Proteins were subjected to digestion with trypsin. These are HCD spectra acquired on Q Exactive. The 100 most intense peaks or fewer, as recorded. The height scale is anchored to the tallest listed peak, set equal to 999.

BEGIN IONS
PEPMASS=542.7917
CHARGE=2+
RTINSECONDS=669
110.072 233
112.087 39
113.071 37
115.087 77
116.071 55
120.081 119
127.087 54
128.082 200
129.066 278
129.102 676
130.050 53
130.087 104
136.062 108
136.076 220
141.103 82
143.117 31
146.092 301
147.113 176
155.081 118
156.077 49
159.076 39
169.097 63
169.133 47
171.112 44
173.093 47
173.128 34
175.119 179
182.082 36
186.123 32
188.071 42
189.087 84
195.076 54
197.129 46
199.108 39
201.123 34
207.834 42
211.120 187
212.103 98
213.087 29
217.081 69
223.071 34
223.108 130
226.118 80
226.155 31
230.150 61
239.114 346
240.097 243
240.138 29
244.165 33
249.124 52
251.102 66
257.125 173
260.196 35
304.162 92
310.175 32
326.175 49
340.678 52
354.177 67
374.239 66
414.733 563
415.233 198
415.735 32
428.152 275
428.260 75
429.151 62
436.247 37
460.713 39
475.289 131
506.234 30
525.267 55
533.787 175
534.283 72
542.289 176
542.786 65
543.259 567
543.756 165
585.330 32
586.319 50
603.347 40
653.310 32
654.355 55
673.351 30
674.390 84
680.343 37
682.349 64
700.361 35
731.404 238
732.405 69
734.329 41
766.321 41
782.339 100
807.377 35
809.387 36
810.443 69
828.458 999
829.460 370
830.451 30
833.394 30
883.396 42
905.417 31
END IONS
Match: QQPGAQTGGLK
P(correct): 99%
Modified residues: none; Elemental formula: C45H77N15O16; Theoretical neutral mass: 1083.5673 Da; Precursor mass error: +1.5 ppm; Measured neutral mass: 1083.569 Da
Explained peaks:
828.458  y9+
129.102  y1-H2O+
414.733  y9++
829.460  y9+ iso1
239.114  b2-H2O+
240.097  b2-NH3+
731.404  y8+
415.233  y9++ iso1
147.113  y1+
533.787  p-H2O++
257.125  b2+
475.289  y5+
130.087  y1-NH3+
674.390  y7+
226.118  PGA internal
534.283  p-H2O++ iso1
732.405  y8+ iso1
810.443  y9-H2O+
354.177  b3+
374.239  y4+
586.319  y6-NH3+
603.347  y6+
807.377  b9-H2O+
260.196  y2+
415.735  y9++ iso2
585.330  y6-H2O+